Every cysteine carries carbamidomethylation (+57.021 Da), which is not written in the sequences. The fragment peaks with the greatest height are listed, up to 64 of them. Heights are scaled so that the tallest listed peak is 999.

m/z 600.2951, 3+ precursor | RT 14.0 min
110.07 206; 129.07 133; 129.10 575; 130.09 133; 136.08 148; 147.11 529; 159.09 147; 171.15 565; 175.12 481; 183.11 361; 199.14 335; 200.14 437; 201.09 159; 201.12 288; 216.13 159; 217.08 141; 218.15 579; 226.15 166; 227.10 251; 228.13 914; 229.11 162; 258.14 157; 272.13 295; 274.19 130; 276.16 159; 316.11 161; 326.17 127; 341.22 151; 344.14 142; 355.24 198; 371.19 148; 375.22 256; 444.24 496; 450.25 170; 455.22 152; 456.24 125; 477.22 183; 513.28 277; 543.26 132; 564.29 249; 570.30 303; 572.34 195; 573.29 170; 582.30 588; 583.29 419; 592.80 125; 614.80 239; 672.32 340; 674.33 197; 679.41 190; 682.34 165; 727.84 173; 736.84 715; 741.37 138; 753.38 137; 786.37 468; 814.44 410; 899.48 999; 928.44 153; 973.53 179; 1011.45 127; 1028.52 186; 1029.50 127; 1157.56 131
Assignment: GAVVEDAEEPKTEPEAK
Confidence: 99%
Other candidates: none
Mods: none; Chemical formula: C76H123N19O31; Intensity explained: 57%; From protein: DNA repair nuclease/redox regulator APEX1 (APEX1, P23196); Order not shown by the fragments: G1-A2, P10-K11, P14-E15
Fragment matches: y1 +K (147.11), y2 +A (218.15), y4 +PE (444.24), y5 +E (573.29), y6 +T (674.33), y8 +PK (899.48), y8 2+ (450.25), y9 +E (1028.52), y10 +E (1157.56), y11 2+ +A (614.80), y12 2+ +D (672.32), y13 2+ +E (736.84), y14 2+ +V (786.37), b2 +GA (129.07), b3 +V (228.13), b5 +VE (456.24), y1-H2O (129.10), y1-NH3 (130.09), y2-NH3 (201.12), y13-H2O 2+ (727.84), a3 (200.14), internal VV-CO (171.15), internal VV (199.14), internal AE (201.09), internal PK (226.15), internal EP (227.10), internal EDA (316.11), internal VED (344.14), internal PKTEPE (682.34)

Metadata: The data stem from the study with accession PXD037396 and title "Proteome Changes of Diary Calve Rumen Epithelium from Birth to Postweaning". Source species: Bos taurus. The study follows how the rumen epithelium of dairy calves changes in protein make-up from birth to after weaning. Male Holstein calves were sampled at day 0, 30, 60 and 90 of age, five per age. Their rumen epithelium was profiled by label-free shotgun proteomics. The sample: strain: Holstein; material: rumen epithelium. The enzyme used for digestion was trypsin. Acquisition: HCD on Q Exactive HF.